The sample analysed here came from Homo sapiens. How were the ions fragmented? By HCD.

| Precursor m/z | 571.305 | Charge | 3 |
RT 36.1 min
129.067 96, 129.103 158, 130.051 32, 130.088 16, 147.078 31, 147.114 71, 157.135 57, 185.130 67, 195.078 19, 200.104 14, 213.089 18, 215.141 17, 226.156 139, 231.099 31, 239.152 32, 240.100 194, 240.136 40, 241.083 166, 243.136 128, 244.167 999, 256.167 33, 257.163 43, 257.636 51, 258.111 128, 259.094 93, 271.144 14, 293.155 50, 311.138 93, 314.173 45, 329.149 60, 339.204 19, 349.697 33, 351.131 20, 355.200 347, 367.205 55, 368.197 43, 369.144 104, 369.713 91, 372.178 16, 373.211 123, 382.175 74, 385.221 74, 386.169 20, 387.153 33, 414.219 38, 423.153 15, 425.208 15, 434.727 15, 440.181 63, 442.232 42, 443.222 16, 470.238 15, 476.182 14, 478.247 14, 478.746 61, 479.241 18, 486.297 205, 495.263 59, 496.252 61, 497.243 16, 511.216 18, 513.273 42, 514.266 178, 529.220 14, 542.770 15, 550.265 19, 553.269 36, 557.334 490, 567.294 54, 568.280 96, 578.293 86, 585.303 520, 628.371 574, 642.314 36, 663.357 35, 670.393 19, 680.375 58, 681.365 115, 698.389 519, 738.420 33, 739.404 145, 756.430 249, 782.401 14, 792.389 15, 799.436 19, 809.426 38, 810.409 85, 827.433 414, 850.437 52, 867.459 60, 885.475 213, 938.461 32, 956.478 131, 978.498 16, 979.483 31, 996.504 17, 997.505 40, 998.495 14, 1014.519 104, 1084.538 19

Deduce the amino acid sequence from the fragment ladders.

Charge 3+ and m/z 571.305 put the neutral mass of the precursor at 1710.893 Da.

y ions, from the C-terminus, starting at water plus a proton (19.018):
y1 147.114: +128.096 = K
y2 244.167: +97.053 = P
y3 373.211: +129.044 = E
y4 486.297: +113.086 = L/I
y5 557.334: +71.037 = A
y6 628.371: +71.037 = A
y7 756.430: +128.059 = Q
y8 885.475: +129.045 = E
y9 1014.519: +129.044 = E
The last y ion falls 697.38 short of MH+, which corresponds to a gap, not read here

Reading the b ions from the N-terminus, with a proton (1.007) as the start:
b2 257.163: +256.156 = a gap that may be K + Q (this step gives no order)
b3 385.221: +128.058 = Q
b4 514.266: +129.045 = E
b5 585.303: +71.037 = A
b6 698.389: +113.086 = L/I
b7 827.433: +129.044 = E
b8 956.478: +129.045 = E
b9 1084.538: +128.060 = Q

From these steps alone: <gap 256.156>QEALEEQAALEPK. Leu and Ile weigh the same, so both are written L.

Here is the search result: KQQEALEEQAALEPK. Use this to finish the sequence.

KQ weighs 256.154, for the gap of 256.156.
Whole peptide: calculated 1710.879 Da, measured 1710.893.

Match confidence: 99%
Peak identities: y1 at 147.114, y2 at 244.167, y3 at 373.211, y4 at 486.297, y5 at 557.334, y6 at 628.371, y7 at 756.430, y8 at 885.475, y9 at 1014.519, b2 at 257.163, b3 at 385.221, b4 at 514.266, b4++ at 257.636, b5 at 585.303, b5++ at 293.155, b6 at 698.389, b6++ at 349.697, b7 at 827.433, b7++ at 414.219, b8 at 956.478, b8++ at 478.746, b9 at 1084.538, b9++ at 542.770, b10++ at 578.293, y1-H2O at 129.103, y1-NH3 at 130.088, y2-H2O at 226.156, y3-H2O at 355.200, y7-H2O at 738.420, y7-NH3 at 739.404, y7-H2O++ at 369.713, y8-H2O at 867.459, y8-NH3++ at 434.727, y9-H2O at 996.504, b2-H2O at 239.152, b2-NH3 at 240.136, b3-NH3 at 368.197, b4-H2O at 496.252, b4-NH3 at 497.243, b5-H2O at 567.294, b5-NH3 at 568.280, b6-H2O at 680.375, b6-NH3 at 681.365, b7-H2O at 809.426, b7-NH3 at 810.409, b8-H2O at 938.461, a6 at 670.393, a7 at 799.436, int. AL-CO at 157.135, int. AL at 185.130, int. QA at 200.104, int. LE-CO at 215.141, int. EE-CO at 231.099, int. QE-H2O at 240.100, int. EE-H2O at 241.083, int. LE at 243.136, int. AAL at 256.167, int. QE at 258.111, int. EE at 259.094, int. QAA at 271.144, int. QEA-H2O at 311.138, int. EAL at 314.173, int. QEA at 329.149, int. EEQ-H2O at 369.144, int. LEE at 372.178, int. QQE at 386.169, int. EEQ at 387.153, int. QEAL at 442.232